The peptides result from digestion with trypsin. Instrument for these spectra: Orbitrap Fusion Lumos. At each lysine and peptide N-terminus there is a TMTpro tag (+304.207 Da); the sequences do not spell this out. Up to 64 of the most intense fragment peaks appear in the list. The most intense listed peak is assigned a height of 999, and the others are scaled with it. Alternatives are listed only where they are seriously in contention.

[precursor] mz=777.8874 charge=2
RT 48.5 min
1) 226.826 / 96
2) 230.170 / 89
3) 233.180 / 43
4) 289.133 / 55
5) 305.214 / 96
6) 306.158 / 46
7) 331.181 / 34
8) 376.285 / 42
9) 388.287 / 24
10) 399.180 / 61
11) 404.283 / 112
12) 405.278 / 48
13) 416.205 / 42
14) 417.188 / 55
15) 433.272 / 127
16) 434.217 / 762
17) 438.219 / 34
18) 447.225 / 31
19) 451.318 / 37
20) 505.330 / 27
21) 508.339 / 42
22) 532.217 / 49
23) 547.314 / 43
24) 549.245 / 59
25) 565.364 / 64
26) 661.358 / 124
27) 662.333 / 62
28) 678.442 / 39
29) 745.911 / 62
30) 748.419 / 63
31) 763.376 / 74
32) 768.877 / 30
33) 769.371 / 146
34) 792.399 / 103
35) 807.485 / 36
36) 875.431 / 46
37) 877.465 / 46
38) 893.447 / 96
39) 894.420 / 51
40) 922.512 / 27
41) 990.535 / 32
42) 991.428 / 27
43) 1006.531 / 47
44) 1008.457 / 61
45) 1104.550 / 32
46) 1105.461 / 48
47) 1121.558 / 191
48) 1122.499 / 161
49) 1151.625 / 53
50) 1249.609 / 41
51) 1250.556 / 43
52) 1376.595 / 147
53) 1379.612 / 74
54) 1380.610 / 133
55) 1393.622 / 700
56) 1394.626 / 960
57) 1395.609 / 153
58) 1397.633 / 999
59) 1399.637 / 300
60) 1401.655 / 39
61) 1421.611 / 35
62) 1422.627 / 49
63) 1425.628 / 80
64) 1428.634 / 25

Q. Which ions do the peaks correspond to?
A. {"289.133": "y2-NH3", "305.214": "tag ion", "306.158": "y2", "405.278": "a1", "416.205": "y3-H2O", "417.188": "y3-NH3", "433.272": "b1", "434.217": "y3", "532.217": "y4-NH3", "547.314": "b2", "549.245": "y4", "661.358": "b3", "662.333": "y5", "763.376": "y6", "768.877": "parent-H2O 2+", "769.371": "parent-NH3 2+", "792.399": "b4", "875.431": "b5-H2O", "893.447": "b5", "894.420": "y7", "991.428": "y8-NH3", "1006.531": "b6", "1008.457": "y8", "1121.558": "b7", "1122.499": "y9", "1249.609": "b8"}

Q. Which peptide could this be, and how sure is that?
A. QNNMTLDQMR [99%]
Probably mixed in: VTQDEINK, charge 2, m/z 777.95; its peaks: y1 451.318, b2 505.330, y2 565.364, y3 678.442, b4 748.419, y4 807.485, y5 922.512, y7 1151.625